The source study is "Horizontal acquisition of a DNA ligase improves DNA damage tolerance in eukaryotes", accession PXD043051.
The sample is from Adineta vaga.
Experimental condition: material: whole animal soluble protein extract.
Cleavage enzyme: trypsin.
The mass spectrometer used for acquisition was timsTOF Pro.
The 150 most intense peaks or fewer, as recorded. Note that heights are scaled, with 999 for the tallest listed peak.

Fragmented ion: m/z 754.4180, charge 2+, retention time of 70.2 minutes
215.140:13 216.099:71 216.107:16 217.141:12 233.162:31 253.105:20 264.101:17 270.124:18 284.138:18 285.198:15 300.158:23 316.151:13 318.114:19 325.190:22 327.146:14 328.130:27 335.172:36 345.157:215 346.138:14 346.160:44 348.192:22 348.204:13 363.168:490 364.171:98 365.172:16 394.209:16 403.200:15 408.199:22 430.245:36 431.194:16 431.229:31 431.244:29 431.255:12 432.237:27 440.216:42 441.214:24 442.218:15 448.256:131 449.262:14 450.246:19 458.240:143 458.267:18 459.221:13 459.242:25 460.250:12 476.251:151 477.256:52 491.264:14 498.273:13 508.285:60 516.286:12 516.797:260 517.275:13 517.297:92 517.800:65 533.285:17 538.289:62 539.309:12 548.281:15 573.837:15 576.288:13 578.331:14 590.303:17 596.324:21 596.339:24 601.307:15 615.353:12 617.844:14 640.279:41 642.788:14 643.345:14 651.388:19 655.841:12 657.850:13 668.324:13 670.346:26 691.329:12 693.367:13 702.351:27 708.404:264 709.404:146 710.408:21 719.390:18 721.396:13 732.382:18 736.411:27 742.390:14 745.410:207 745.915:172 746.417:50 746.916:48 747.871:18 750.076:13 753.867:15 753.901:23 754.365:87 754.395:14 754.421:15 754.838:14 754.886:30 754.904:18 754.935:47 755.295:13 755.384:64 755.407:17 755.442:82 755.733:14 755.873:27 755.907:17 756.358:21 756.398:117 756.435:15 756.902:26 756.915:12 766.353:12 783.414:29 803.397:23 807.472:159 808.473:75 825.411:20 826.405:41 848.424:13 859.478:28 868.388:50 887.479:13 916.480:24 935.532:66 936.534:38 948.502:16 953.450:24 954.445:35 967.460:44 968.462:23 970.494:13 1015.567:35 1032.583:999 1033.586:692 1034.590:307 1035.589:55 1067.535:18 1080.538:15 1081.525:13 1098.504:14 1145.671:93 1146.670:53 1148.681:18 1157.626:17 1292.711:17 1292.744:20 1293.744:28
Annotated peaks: 651.388 is y5; 708.404 is y6; 807.472 is y7; 935.532 is y8; 1032.583 is y9; 516.797 is y9^2; 1145.671 is y10; 1292.744 is y11; 216.099 is b2; 363.168 is b3; 476.251 is b4; 1015.567 is y9-NH3; 508.285 is y9-NH3^2; 345.157 is b3-H2O; 346.138 is b3-NH3; 458.240 is b4-H2O; 459.221 is b4-NH3; 783.414 is b7-NH3; 335.172 is a3; 448.256 is a4; 745.410 is p-H2O^2; 754.421 is p^2; 215.140 is int. LT; 325.190 is int. PQV; 348.192 is int. SFI; 596.339 is int. PQVGLT; 346.160 is b3-H2O 13C; 364.171 is b3 13C; 365.172 is b3 13C2; 449.262 is a4 13C; 459.242 is b4-H2O 13C; 460.250 is b4-H2O 13C2; 477.256 is b4 13C; 517.297 is y9^2 13C; 517.800 is y9^2 13C2; 709.404 is y6 13C; 710.408 is y6 13C2; 745.915 is p-H2O^2 13C; 746.417 is p-H2O^2 13C2; 746.916 is p-H2O^2 13C3; 808.473 is y7 13C; 936.534 is y8 13C; 1033.586 is y9 13C; 1034.590 is y9 13C2; 1035.589 is y9 13C3; 1146.670 is y10 13C; 1293.744 is y11 13C
ID: QSFIPQVGLTYVR, 0.99
Modifications: none | Molecular formula: C70H110N18O19 | Calculated monoisotopic mass: 1506.8195 Da | Precursor mass error: +1.3 ppm | Share of listed intensity explained: 71% | Measured neutral mass: 1506.821 Da | Order taken from the database: Q1-S2, L9-R13